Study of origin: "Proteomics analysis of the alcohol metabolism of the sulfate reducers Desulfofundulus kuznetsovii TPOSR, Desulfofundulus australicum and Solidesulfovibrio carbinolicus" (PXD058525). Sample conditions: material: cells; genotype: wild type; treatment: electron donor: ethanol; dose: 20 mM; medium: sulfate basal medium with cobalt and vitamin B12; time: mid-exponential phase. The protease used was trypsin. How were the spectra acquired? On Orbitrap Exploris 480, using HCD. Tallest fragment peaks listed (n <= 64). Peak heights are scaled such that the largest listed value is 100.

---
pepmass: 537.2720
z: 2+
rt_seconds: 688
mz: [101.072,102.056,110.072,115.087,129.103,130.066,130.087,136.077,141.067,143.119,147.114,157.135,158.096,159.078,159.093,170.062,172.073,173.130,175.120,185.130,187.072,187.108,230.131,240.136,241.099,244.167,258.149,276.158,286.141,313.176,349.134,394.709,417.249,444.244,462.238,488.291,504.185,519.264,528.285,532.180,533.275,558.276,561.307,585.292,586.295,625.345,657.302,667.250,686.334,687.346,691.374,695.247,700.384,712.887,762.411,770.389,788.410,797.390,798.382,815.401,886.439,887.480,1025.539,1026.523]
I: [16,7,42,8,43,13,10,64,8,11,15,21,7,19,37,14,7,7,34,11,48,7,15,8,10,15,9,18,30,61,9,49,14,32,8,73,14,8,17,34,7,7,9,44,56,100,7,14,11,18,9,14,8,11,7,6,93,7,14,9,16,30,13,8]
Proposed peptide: GEVYHALER, good, 90%
Chemical formula: C47H72N14O15
Intensity explained: 54%
Cleavages seen: 7 of 8
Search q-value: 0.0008
Protein: Heat-shock protein Hsp20 (C3Y92_02840, A0A4P6HGG8)
Protein positions: 87-95
Neutral mass: 1072.529 Da
Stretches of unproven order: G1-E2
Assigned peaks:
y5	625.345
y6	788.410
y4	488.291
imm(Y)	136.077
y5^2	313.176
y6^2	394.709
b2	187.072
imm(H)	110.072
y1	175.120
y7^2	444.244
y7	887.480
b3	286.141
AL-CO internal	157.135
a2	159.078
y3	417.249
AL internal	185.130
a3	258.149
y1-NH3	158.096
imm(E)	102.056
b6	657.302
b7	770.389